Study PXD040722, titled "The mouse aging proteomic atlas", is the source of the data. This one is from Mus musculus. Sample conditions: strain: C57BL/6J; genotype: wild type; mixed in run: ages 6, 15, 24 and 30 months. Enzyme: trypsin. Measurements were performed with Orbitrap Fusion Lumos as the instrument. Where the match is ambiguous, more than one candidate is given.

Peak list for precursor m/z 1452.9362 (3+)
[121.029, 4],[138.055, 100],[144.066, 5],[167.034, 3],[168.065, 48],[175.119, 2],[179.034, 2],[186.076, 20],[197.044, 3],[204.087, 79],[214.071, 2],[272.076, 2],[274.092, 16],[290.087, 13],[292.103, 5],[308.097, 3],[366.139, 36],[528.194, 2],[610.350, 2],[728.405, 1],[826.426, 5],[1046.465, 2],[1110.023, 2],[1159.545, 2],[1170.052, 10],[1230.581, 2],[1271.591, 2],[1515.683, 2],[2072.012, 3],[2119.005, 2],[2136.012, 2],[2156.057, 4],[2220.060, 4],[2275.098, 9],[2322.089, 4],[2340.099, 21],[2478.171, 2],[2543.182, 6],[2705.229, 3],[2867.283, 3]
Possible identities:
* [+304.2071]-GTFTDC[+45.9877]ALAN[+2220.7674]M[+15.9949]TQQIR: 0.90
Protein: Collagen alpha-2(VI) chain (Col6a2, Q02788); Location: 146-161; Protein's organism: Mus musculus
Identified fragments: {"oxonium HexNAc fragment": 138.06, "oxonium HexNAc fragment": 144.07, "oxonium HexNAc-2H2O": 168.07, "y1+": 175.12, "oxonium HexNAc-H2O": 186.08, "oxonium HexNAc": 204.09, "oxonium NeuAc-H2O": 274.09, "oxonium NeuGc-H2O": 290.09, "oxonium NeuAc": 292.10, "oxonium NeuGc": 308.10, "oxonium HexHexNAc": 366.14, "oxonium Hex2HexNAc": 528.19, "b3+": 610.35, "y6-CH4SO+": 728.41, "b5+": 826.43, "b7+": 1046.47, "b8+": 1159.55, "Y1++": 1170.05, "b9+": 1230.58, "Y2++": 1271.59, "Y0+": 2136.01}